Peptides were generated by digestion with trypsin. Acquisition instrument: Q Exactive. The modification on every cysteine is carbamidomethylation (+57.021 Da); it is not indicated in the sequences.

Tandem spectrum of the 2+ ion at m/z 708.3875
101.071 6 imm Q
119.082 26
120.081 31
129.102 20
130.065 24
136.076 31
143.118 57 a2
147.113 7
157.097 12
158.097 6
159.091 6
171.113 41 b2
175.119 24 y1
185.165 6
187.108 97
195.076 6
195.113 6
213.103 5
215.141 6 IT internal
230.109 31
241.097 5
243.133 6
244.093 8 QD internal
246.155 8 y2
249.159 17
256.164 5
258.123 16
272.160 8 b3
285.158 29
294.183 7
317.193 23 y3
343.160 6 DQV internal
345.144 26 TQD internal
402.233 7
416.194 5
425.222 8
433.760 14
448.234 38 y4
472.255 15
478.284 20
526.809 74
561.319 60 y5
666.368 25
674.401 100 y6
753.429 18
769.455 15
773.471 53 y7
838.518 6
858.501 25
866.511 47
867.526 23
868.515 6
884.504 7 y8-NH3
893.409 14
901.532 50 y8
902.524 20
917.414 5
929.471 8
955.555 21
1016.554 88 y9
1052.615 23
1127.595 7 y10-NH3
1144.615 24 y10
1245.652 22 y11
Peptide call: GITQDQVILMAAR, high, 99%
Mods: none | Formula: C60H106N18O19S | Theoretical neutral mass: 1414.7602 Da | Error: +0.2 ppm | Bonds covered: 11 of 12 | Observed mass: 1414.760 Da | Residues whose order the peaks leave open: G1-I2